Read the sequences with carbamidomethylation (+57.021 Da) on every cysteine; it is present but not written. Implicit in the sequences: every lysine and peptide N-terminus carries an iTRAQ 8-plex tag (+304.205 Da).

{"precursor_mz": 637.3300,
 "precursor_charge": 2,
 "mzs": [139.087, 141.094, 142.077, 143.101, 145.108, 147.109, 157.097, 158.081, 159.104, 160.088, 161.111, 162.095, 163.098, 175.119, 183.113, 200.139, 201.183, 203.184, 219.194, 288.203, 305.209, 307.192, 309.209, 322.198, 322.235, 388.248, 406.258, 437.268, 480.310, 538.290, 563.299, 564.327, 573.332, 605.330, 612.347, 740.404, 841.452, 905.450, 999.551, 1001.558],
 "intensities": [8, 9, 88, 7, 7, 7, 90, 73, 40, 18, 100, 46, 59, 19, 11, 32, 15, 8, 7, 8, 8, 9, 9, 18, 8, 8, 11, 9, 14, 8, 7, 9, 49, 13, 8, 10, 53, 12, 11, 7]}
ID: TQSM(+15.99)AM(+15.99)LR
Match confidence: good, 90%
Close rivals: none
Mods: oxidation on M4 and oxidation on M6; Molecular formula: C44[13C]7H92N15[15N]O17S2; Theoretical neutral mass: 1272.6473 Da; Mass error: -1.5 ppm; Backbone bonds with an ion: 3 of 7; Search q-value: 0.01; Neutral mass: 1272.645 Da
Explained peaks: 175.119 is y1; 288.203 is y2; 406.258 is b1; 605.330 is precursor-CH4SO(2+)

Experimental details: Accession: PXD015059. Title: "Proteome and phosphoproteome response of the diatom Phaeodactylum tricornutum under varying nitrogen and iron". Sample species: Phaeodactylum tricornutum. Recorded for this sample: material: cells. Digestion was done with trypsin. Instrument of acquisition: LTQ Orbitrap Velos.